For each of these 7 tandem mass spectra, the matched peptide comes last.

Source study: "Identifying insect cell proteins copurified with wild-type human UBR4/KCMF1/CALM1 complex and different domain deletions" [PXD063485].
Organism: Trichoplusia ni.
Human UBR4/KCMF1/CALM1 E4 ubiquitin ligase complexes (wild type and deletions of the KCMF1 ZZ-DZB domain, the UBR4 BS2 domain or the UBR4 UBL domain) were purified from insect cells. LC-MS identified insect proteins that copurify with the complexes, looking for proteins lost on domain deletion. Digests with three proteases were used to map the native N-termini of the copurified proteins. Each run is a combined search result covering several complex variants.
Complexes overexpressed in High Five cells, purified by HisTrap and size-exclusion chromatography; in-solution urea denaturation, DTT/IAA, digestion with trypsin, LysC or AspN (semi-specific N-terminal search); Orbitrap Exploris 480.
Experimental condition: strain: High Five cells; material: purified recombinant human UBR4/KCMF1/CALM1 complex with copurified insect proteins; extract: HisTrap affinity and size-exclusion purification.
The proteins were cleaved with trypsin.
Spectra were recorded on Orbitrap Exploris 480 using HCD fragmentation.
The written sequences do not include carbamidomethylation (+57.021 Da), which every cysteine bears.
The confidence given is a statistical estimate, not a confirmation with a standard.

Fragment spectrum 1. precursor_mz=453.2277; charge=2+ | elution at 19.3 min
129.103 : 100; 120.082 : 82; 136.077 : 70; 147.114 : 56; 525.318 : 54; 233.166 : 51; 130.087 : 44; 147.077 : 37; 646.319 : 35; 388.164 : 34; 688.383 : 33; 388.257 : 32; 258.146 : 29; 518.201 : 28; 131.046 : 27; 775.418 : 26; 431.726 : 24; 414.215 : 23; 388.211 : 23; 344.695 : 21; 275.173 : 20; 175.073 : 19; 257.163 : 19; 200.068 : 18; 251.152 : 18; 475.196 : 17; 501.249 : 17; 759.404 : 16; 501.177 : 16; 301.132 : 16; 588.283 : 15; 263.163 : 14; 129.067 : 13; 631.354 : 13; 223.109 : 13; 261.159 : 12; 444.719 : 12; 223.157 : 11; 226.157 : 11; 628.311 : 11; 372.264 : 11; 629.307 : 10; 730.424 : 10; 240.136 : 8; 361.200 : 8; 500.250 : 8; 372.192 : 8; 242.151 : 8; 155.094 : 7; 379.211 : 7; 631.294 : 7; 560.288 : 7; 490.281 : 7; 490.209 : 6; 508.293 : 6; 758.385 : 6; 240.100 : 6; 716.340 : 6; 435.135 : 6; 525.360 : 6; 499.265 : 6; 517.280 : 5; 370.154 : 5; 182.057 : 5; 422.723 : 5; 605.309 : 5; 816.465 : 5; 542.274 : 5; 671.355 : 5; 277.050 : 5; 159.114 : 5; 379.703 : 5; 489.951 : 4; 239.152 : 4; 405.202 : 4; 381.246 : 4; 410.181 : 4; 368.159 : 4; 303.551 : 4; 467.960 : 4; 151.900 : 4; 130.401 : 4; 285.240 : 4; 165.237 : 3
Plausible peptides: {"[Carbamyl]-SSYHIQK": "probable"}
PTMs: carbamylation on the N-terminus | Chemical formula: C39H60N12O13 | Monoisotopic mass: 904.4403 Da | Mass error: +0.6 ppm | Observed mass: 904.441 Da
Annotation:
129.103  y1-H2O+
130.087  y1-NH3+
131.046  b1+
136.077  immonium Y
147.114  y1+
200.068  b2-H2O+
257.163  y2-H2O+
258.146  y2-NH3+
263.163  y4++
275.173  y2+
344.695  y5++
370.154  internal SYH-H2O
379.211  internal HIQ
388.164  internal SYH
388.211  y6++
388.257  y3+
414.215  internal YHI
444.719  p-NH3++
490.209  a4+
501.249  internal SYHI
508.293  y4-NH3+
518.201  b4+
525.318  y4+
542.274  internal YHIQ
631.294  b5+
671.355  y5-NH3+
688.383  y5+
758.385  y6-NH3+
775.418  y6+

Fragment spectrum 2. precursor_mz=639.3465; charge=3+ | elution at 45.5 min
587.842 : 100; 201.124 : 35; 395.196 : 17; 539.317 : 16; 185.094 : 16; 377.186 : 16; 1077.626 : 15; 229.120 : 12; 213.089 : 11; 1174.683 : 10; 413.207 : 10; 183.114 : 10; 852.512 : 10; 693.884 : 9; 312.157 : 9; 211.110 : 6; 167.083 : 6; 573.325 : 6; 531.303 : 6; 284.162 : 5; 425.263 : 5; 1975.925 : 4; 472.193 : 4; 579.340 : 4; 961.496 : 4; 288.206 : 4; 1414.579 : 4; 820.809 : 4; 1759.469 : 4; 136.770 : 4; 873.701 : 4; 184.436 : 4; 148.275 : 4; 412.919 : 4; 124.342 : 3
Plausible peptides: {"EVTTVPDPPQSLNLHRL": "probable"}
PTMs: none | Chemical formula: C84H138N24O27 | Monoisotopic mass: 1915.0163 Da | Mass error: +0.7 ppm | Observed mass: 1915.018 Da
Annotation:
185.094  internal PD-CO
201.124  a2+
211.110  b2-H2O+
213.089  internal PD
229.120  b2+
288.206  y2+
312.157  b3-H2O+
413.207  b4-H2O+
425.263  y3+
539.317  y9++
587.842  y10++
693.884  y12++
852.512  y7+
1077.626  y9+
1174.683  y10+

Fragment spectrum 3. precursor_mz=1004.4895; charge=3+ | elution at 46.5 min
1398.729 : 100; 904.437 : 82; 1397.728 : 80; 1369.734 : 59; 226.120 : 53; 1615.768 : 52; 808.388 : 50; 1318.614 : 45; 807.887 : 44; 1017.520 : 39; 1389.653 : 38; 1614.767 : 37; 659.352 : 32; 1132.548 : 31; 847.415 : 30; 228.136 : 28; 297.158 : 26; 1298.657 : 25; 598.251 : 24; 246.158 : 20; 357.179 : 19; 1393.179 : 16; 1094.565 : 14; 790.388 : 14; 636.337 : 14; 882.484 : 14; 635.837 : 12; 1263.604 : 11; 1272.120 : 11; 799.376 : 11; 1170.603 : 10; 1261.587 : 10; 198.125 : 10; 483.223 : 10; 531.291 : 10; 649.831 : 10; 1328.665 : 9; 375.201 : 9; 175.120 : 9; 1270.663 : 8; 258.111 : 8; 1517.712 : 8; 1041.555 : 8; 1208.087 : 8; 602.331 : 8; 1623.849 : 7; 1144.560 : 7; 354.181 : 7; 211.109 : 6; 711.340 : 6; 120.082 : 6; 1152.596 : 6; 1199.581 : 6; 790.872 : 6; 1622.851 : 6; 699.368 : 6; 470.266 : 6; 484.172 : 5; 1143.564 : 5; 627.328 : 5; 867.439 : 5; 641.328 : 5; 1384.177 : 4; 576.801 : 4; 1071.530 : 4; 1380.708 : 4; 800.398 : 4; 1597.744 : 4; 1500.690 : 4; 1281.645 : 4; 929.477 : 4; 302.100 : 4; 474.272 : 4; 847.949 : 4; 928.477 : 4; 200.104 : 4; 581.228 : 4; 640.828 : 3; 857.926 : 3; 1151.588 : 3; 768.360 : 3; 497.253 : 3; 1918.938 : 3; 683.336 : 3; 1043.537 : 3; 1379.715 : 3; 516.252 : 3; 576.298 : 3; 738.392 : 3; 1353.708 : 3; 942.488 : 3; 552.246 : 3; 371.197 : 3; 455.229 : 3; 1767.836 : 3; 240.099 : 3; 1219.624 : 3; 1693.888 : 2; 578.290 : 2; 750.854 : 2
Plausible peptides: {"VQELQQRPDGFVPQAGEDLGGMGAGVEAR": "confident"}
PTMs: none | Chemical formula: C127H203N39O44S | Monoisotopic mass: 3010.4567 Da | Mass error: -3.3 ppm | Observed mass: 3010.447 Da
Annotation:
120.082  immonium F
175.120  y1+
198.125  internal PQ-CO
200.104  internal QA
211.109  b2-NH3+
226.120  internal PQ
228.136  b2+
240.099  internal QE-H2O
246.158  y2+
258.111  internal QE
297.158  internal PQA
302.100  internal GED
354.181  internal PQAG
357.179  b3+
371.197  internal QEL
375.201  y3+
470.266  b4+
474.272  y4+
483.223  internal PQAGE
497.253  internal QRPD
516.252  internal PDGFV
531.291  y5+
576.298  b10++
598.251  internal PQAGED
602.331  y6+
640.828  b11-H2O++
641.328  b11-H2O++ M+1
649.831  b11++
659.352  y7+
699.368  b12++
790.388  y8+
799.376  y17-NH3++
807.887  y17++
808.388  y17++ M+1
847.415  y9+
867.439  b16-NH3++
882.484  b7+
904.437  y10+
1017.520  y11+
1094.565  b9+
1132.548  y12+
1143.564  y23++
1151.588  b10+
1261.587  y13+
1270.663  a11+
1298.657  b11+
1318.614  y14+
1369.734  a12+
1379.715  b12-H2O+
1380.708  b12-NH3+
1384.177  y27-NH3++
1389.653  y15+
1397.728  b12+
1398.729  b12+ M+1
1500.690  y16-NH3+
1517.712  y16+
1597.744  y17-NH3+
1614.767  y17+
1615.768  y17+ M+1
1622.851  b14+
1623.849  b14+ M+1
1693.888  b15+

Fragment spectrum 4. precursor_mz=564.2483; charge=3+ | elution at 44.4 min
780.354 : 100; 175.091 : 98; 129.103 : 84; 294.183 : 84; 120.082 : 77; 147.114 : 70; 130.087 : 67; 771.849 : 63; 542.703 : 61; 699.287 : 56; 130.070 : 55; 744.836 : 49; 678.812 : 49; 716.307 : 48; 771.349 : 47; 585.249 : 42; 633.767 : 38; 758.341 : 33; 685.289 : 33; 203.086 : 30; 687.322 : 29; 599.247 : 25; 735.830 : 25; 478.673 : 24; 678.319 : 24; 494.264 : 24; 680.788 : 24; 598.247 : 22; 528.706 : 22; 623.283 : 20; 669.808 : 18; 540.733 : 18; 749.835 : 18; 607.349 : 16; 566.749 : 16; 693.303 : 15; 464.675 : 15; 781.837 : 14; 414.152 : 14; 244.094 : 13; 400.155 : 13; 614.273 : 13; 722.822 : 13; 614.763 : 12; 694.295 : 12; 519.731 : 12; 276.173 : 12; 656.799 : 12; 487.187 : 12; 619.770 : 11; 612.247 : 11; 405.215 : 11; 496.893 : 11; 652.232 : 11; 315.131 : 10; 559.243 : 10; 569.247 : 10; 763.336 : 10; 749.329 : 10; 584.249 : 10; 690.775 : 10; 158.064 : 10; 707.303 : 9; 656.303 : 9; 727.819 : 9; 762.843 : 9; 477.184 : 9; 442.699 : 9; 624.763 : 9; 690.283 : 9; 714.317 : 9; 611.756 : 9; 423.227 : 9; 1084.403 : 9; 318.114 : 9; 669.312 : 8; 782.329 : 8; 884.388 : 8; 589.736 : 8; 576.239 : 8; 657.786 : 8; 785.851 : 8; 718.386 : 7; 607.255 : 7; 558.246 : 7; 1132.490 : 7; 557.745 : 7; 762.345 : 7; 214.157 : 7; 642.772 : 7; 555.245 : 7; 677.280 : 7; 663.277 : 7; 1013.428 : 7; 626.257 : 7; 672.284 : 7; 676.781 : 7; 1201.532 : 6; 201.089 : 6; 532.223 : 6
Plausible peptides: {"MADQLTEEQIAEFK with a calcium ion in place of two protons (+37.947 Da); the site is not settled": "probable"}
Observed mass: 1689.723 Da
Annotation:
120.082  immonium F
129.103  y1-H2O+
130.087  y1-NH3+
147.114  y1+
175.091  a2+
201.089  internal AE
203.086  b2+
244.094  internal DQ
276.173  y2-H2O+
294.183  y2+
315.131  internal ADQ
318.114  b3+
405.215  y3-H2O+
423.227  y3+
494.264  y4+
496.893  y12+++
557.745  y9-H2O++
558.246  p-H2O+++
566.749  y9++
607.349  y5+
678.319  y11-H2O++
678.812  y11-NH3++
687.322  y11++
718.386  y6-NH3+
735.830  y12-H2O++
744.836  y12++
771.349  y13-H2O++
771.849  y13-H2O++ M+1
780.354  y13++
1013.428  y8-H2O+
1084.403  b9+
1132.490  y9+

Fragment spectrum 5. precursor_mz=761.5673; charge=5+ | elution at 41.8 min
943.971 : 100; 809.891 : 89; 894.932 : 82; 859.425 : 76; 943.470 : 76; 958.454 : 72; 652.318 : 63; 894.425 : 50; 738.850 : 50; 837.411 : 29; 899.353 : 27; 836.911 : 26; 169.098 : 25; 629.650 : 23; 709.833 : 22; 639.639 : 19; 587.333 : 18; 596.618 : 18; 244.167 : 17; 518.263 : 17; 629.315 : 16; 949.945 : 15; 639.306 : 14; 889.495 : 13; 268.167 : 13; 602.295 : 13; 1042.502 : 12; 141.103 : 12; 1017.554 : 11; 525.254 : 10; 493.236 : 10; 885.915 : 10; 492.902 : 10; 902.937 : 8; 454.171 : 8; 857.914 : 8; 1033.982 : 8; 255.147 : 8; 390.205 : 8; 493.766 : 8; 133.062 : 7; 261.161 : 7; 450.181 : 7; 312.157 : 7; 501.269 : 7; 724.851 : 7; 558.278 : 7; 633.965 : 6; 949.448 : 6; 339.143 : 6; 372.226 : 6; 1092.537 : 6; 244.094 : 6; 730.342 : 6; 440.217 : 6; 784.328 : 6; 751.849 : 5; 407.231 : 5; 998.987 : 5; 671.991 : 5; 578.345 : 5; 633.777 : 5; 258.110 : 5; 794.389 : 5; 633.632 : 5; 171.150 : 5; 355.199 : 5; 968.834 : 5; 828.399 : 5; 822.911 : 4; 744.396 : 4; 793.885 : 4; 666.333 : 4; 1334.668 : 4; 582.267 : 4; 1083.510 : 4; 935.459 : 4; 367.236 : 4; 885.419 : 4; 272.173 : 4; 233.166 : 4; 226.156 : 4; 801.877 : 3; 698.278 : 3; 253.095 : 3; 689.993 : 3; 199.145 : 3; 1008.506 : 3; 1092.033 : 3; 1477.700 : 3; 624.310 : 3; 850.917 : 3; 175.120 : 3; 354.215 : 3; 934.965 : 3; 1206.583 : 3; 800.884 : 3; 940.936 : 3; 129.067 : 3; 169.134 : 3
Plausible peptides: {"NSHDKSDDPNRPLPVDQPAVVTDGMENREPFAPR at M+3": "confident"}
PTMs: none | Chemical formula: C160H250N50O56S | Monoisotopic mass: 3799.7972 Da | Observed mass: 3802.800 Da (M+3 peak)
Annotation:
141.103  internal PA-CO
169.098  internal PA
171.150  internal VV-CO
175.120  y1+
199.145  internal VV
244.094  internal DQ
253.095  internal HD
255.147  y2-NH3+
268.167  internal PAV
272.173  y2+
312.157  internal PVD
339.143  b3+
367.236  internal PAVV
440.217  internal PVDQ
450.181  b8++
454.171  b4+
492.902  b13+++
493.236  b13+++ M+1
493.766  y8++
525.254  b14+++
578.345  internal PNRPL
582.267  b5+
587.333  y5+
596.618  b16+++
629.315  y17+++
629.650  y17+++ M+1
633.777  b11++
639.306  b17+++
639.639  b17+++ M+1
652.318  y11++
709.833  y12++
730.342  b13-NH3++
738.850  b13++
751.849  y13-NH3++
784.328  b7+
800.884  y14-H2O++
809.891  y14++
828.399  b15-NH3++
836.911  b15++
837.411  b15++ M+1
850.917  y15-NH3++
859.425  y15++
885.419  b16-H2O++
885.915  b16-NH3++
894.425  b16++
894.932  b16++ M+1
899.353  b8+
934.965  y17-NH3++
935.459  y17-NH3++ M+1
943.470  y17++
943.971  y17++ M+1
949.448  b17-H2O++
949.945  b17-NH3++
958.454  b17++
998.987  y18-NH3++
1033.982  b19-NH3++
1042.502  b19++
1092.033  b20++
1092.537  b20++ M+1

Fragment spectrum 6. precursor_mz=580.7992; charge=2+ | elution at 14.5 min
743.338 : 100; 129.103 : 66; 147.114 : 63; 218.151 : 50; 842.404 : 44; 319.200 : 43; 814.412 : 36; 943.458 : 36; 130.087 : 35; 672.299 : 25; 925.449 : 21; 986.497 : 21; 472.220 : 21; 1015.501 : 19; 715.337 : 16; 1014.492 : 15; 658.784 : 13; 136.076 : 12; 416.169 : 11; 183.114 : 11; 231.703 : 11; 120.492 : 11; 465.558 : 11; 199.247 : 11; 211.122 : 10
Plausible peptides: {"AREDEAAVTAK": "confident"}
PTMs: none | Chemical formula: C47H81N15O19 | Monoisotopic mass: 1159.5833 Da | Mass error: +0.5 ppm | Observed mass: 1159.584 Da
Annotation:
129.103  y1-H2O+
130.087  y1-NH3+
147.114  y1+
211.122  b2-NH3+
218.151  y2+
319.200  y3+
472.220  b4+
672.299  b6+
715.337  a7+
743.338  b7+
814.412  a8+
842.404  b8+
925.449  b9-H2O+
943.458  b9+
986.497  a10+
1014.492  b10+
1015.501  b10+ M+1

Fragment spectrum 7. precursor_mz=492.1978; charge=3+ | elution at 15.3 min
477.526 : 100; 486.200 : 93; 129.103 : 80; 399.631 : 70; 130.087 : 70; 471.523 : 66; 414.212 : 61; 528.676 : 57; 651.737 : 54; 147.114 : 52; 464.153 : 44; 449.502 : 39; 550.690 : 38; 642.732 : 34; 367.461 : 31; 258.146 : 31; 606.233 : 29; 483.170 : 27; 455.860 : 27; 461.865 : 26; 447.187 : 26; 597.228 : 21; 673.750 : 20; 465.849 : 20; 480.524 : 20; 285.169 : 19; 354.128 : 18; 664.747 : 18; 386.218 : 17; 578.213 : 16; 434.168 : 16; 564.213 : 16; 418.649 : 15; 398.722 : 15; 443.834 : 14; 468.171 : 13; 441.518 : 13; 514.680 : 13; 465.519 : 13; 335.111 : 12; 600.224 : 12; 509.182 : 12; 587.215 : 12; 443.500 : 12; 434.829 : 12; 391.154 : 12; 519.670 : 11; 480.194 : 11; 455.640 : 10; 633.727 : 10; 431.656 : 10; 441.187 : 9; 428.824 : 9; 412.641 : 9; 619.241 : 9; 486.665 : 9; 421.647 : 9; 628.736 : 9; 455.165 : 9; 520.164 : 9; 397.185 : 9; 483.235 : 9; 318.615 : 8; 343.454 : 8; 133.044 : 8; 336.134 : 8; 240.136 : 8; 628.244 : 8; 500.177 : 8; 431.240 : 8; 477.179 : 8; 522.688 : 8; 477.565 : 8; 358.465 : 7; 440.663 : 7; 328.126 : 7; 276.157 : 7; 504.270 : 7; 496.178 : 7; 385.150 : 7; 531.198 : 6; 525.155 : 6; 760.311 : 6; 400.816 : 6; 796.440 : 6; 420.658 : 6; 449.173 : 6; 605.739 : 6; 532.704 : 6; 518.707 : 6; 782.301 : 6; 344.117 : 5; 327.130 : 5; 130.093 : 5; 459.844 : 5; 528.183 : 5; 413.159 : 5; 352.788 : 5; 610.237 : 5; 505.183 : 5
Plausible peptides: {"RAGECTEEEVEK plus a calcium ion in place of two protons (+37.947 Da), site not determined": "probable"}
Observed mass: 1473.572 Da
Annotation:
129.103  y1-H2O+
130.087  y1-NH3+
133.044  immonium C(cam)
147.114  y1+
258.146  y2-H2O+
276.157  y2+
285.169  b3+
386.218  a4+
397.185  b4-NH3+
412.641  b7-H2O++
414.212  b4+
421.647  b7++
486.200  p-H2O+++
504.270  y4+
522.688  y8-NH3++
525.155  internal E[Cation:Ca]EEV
531.198  y8++
550.690  b9++
600.224  b10++
664.747  b11++
782.301  y6-H2O+